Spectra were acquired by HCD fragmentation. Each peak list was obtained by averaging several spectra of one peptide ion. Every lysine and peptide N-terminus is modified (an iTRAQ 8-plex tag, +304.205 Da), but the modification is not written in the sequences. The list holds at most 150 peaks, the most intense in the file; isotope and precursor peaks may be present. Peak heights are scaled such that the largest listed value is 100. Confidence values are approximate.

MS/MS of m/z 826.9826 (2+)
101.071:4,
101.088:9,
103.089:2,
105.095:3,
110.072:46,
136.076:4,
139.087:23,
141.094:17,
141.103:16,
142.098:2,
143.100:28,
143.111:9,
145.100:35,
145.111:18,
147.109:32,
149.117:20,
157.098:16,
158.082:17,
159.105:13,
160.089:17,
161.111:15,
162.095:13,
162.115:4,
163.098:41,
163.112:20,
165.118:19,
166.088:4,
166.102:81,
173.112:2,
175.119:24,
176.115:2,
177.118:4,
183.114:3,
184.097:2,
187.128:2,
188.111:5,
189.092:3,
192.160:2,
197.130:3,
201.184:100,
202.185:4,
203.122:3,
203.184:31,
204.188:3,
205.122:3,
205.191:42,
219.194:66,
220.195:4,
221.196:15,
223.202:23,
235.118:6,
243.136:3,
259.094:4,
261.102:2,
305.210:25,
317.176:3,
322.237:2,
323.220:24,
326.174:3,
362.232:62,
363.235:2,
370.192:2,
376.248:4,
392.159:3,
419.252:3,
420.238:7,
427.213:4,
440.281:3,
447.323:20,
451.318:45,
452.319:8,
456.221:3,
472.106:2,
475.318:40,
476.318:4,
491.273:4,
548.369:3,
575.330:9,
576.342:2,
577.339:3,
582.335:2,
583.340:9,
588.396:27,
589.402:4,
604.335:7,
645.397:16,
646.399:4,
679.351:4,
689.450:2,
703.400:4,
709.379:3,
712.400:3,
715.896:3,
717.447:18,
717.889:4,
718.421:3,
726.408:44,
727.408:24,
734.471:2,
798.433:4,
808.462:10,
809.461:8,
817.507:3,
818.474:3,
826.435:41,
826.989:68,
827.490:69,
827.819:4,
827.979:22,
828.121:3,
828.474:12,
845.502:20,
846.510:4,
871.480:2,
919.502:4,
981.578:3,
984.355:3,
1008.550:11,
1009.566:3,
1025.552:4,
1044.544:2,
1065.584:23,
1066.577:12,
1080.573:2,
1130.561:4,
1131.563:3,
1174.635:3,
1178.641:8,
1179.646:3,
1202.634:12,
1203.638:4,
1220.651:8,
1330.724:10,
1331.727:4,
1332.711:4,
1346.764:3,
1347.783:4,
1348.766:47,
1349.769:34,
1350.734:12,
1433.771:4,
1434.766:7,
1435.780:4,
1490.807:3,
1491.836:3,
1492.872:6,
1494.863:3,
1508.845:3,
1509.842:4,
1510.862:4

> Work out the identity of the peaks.
  451.318 y1
  645.397 y3
  808.462 y4
  1178.641 y7
  362.232 b1
  475.318 b2
  588.396 b3
  717.447 b4
  845.502 b5
  1008.550 b6
  1065.584 b7
  1202.634 b8
  919.502 y5-NH3
  447.323 a2
  689.450 a4
  817.507 a5
  1174.635 a8
  818.474 precursor-NH3++
  826.989 precursor++
  101.071 imm(Q)
  110.072 imm(H)
  136.076 imm(Y)
  305.210 intact tag
  363.235 b1 isotope
  452.319 y1 isotope
  476.318 b2 isotope
  589.402 b3 isotope
  646.399 y3 isotope
  809.461 y4 isotope
  827.490 precursor++ isotope
  827.979 precursor++ 2nd isotope
  828.474 precursor++ 3rd isotope
  846.510 b5 isotope
  1009.566 b6 isotope
  1066.577 b7 isotope
  1179.646 y7 isotope
  1203.638 b8 isotope

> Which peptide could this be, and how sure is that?
GILEQYGHK
Confidence: 99%

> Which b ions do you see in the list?
b1, b2, b3, b4, b5, b6, b7 and b8.